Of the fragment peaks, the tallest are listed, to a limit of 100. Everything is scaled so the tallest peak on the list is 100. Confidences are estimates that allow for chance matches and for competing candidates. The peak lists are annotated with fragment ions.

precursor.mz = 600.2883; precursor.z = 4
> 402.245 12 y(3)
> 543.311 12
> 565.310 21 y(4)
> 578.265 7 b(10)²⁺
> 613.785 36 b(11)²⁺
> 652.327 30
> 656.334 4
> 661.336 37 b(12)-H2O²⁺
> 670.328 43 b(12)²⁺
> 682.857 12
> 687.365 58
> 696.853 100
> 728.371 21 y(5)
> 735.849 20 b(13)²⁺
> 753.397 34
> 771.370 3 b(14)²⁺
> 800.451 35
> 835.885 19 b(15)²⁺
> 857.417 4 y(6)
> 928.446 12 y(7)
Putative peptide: C[Carbamidomethyl]RADEGRVPNALMAEYYVQR - 90%
Chemical formula: C101H160N32O32S2; Calculated mass: 2397.1318 Da; Precursor mass error: -3.2 ppm; Bonds covered: 8 of 19; Neutral mass: 2397.124 Da; Residues whose order the peaks leave open: C1-N10, V18-R20

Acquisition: The sample derives from Pseudomonas putida KT2440. The digesting enzyme was trypsin. Instrument for these spectra: LTQ Orbitrap XL.